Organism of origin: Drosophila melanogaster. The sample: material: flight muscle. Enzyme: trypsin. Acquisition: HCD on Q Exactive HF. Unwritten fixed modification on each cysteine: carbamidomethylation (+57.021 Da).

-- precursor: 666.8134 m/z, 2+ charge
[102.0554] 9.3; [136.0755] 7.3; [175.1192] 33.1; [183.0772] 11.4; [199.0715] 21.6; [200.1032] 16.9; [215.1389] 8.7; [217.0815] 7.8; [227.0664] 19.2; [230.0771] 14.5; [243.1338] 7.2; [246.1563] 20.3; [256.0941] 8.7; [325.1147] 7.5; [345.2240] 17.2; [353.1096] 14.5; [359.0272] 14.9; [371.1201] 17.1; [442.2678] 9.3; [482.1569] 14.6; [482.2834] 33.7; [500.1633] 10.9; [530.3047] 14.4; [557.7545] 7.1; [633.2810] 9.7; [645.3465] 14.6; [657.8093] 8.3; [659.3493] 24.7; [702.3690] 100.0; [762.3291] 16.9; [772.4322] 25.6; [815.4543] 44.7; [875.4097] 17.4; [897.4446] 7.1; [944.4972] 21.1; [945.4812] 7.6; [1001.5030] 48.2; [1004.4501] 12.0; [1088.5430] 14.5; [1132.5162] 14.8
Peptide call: EDGSELGYHVAR, 0.99
Modifications: none | Calculated monoisotopic mass: 1331.6106 Da | Bond coverage: 9 of 11 | Neutral mass: 1331.612 Da | Stretches of unproven order: E1-D2, G3-S4
Marked peaks: 102.0554: a(1)+ | 136.0755: immonium Y | 175.1192: y(1)+ | 215.1389: int EL-CO | 217.0815: a(2)+ | 227.0664: b(2)-H2O+ | 243.1338: int EL | 246.1563: y(2)+ | 345.2240: y(3)+ | 371.1201: b(4)-H2O+ | 482.2834: y(4)+ | 500.1633: b(5)-H2O+ | 645.3465: y(5)+ | 657.8093: parent-H2O++ | 702.3690: y(6)+ | 815.4543: y(7)+ | 944.4972: y(8)+ | 1088.5430: y(10)+